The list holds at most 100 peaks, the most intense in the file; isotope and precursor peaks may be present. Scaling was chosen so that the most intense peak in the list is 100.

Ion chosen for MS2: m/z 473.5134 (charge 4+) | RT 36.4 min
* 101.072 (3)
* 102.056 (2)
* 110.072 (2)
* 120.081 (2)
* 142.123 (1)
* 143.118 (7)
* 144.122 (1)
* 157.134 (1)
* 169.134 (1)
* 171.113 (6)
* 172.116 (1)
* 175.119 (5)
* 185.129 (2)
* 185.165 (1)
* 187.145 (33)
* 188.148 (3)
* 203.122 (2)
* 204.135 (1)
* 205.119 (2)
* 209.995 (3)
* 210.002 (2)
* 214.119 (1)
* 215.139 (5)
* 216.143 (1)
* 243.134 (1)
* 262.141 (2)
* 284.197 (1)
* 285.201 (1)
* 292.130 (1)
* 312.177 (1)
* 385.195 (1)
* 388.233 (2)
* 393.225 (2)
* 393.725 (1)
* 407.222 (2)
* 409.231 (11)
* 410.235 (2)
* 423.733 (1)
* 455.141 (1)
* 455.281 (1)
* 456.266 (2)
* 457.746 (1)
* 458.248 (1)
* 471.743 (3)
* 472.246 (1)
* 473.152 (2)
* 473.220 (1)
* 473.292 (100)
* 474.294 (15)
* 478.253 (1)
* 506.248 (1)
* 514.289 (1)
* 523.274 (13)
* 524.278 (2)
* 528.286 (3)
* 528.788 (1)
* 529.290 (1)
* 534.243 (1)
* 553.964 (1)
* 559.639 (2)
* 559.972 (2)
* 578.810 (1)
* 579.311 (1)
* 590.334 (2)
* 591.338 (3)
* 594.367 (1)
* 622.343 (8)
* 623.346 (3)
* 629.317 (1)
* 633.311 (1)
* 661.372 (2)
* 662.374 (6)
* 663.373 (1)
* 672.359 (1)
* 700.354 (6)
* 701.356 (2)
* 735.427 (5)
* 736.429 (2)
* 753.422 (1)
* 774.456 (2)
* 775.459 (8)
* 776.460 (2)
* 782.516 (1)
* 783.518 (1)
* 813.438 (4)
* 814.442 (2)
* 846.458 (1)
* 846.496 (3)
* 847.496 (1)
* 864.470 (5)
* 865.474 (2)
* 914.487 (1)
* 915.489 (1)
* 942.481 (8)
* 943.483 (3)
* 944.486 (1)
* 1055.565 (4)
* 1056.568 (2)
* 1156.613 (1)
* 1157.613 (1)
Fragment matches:
ion	m/z
E immonium	102.056
H immonium	110.072
F immonium	120.081
AI-CO internal	157.134
y1	175.119
AI internal	185.129
a2	187.145
a2 M+1	188.148
y3^2+	205.119
VN internal	214.119
b2	215.139
b2 M+1	216.143
IE internal	243.134
y4^2+	262.141
y2	312.177
GNGR internal	385.195
y3	409.231
y3 M+1	410.235
y7-H2O^2+	423.733
b9^2+	457.746
b9^2+ M+1	458.248
y4-NH3	506.248
b10^2+	514.289
y4	523.274
y4 M+1	524.278
y15^3+	559.639
y15^3+ M+1	559.972
b11^2+	578.810
b11^2+ M+1	579.311
y5	622.343
y5 M+1	623.346
y6	735.427
y6 M+1	736.429
y13^2+	753.422
y7-H2O	846.458
y7	864.470
y7 M+1	865.474
b9	914.487
b9 M+1	915.489
b11	1156.613
b11 M+1	1157.613
Assignment: TLGNGRPFAIELVNPHR (confidence 99%)
Modified residues: none | Elemental formula: C84H135N27O23 | Calculated monoisotopic mass: 1890.0224 Da | Organism: Homo sapiens | Measured neutral mass: 1890.024 Da | Residues whose order the peaks leave open: T1-L2, G3-N4, G5-A9
Probable co-eluting peptide: VALALC(+57.02)LGK (2+), giving b2 171.113, y2 204.135, b3 284.197, y5 590.334, y6 661.372, y7 774.456

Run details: Species of origin: Homo sapiens. Sample details: strain: U2OS; material: cells; method: Q Exactive HF; fraction: F6. Digestion of the proteins employed trypsin. Tandem mass spectra were obtained by HCD.